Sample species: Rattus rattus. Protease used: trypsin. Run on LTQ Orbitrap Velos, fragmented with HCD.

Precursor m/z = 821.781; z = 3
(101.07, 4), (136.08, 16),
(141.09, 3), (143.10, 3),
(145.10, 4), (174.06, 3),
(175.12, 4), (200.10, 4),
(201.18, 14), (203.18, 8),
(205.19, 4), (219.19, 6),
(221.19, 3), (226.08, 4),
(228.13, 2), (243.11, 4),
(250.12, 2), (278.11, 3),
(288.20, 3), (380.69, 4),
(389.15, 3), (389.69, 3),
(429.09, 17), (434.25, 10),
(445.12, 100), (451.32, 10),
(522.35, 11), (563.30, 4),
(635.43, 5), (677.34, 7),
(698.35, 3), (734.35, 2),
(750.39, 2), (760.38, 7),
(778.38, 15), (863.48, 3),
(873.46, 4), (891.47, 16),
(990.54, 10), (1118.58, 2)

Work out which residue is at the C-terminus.
Lysine, symbol K.

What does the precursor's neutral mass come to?
2462.321 Da, which is the difference m/z − 1.00728 multiplied by 3.

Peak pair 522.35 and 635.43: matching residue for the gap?
Taking the difference yields 113.08, in agreement with leucine or isoleucine (L/I), residue mass 113.08.

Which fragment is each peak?
Y immonium (136.08), b5 (891.47), b4 (778.38), y2 (522.35), b6 (990.54), y1 (451.32), b1 (434.25), b4-18 (760.38), b3 (677.34), y3 (635.43), Q immonium (101.07), b2 (563.30), b5-18 (873.46), a5 (863.48), b7 (1118.58), a4 (750.39)

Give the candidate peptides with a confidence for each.
1. [iTRAQ8plex]-EENTLVQNYAAQYIAK[iTRAQ8plex]: 99%

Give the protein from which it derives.
B-TFIID TATA-box binding protein associated factor 1 (Btaf1, F1LW16, Rattus norvegicus), residues 894 to 909 (not unique: other genes encoding it, 1).